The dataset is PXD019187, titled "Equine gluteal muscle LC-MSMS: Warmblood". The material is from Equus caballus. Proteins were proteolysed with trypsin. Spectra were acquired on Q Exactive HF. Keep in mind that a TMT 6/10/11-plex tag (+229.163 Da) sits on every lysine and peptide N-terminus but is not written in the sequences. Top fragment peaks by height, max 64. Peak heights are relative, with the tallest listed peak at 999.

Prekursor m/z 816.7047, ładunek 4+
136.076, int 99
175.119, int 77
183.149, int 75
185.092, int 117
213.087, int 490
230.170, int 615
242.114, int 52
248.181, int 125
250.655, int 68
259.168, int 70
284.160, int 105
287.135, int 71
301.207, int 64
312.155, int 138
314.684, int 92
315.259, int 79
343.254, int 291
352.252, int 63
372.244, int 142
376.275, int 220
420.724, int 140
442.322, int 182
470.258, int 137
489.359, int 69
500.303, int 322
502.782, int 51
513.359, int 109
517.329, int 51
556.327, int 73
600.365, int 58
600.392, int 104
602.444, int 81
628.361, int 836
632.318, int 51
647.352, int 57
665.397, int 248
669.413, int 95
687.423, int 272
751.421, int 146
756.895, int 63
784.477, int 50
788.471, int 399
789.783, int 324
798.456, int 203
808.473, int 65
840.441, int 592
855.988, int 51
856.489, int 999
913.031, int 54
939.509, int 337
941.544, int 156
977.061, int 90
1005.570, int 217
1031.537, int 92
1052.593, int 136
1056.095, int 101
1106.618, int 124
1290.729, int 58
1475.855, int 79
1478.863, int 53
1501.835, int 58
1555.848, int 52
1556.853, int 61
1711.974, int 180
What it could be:
1) AAQQPDVLTTGAGIPIGDKLNIMTAGPR	99%
Molecular formula: C137[13C]8H245N37[15N]2O43S; Calculated mass: 3262.8113 Da; Mass error: -6.6 ppm; Share of listed intensity explained: 60%; Source protein: Catalase (CAT, F7D854); Residues the ladder does not order: P5-D6, P15-I16, G17-D18, K19-I22, M23-P27
Assignments: 175.12 y1+, 632.32 y6+, 665.40 y10++, 1501.84 y12+, 751.42 y12++, 1711.97 y14+, 856.49 y14++, 913.03 y15++, 941.54 y16++, 977.06 y17++, 1005.57 y18++, 1056.10 y19++, 1106.62 y20++, 301.21 b1+, 372.24 b2+, 500.30 b3+, 628.36 b4+, 840.44 b6+, 939.51 b7+, 1052.59 b8+, 600.37 a4+, 185.09 internal PD-CO, 213.09 internal PD, 287.14 internal TGAG, 312.16 internal PDV, 230.17 whole tag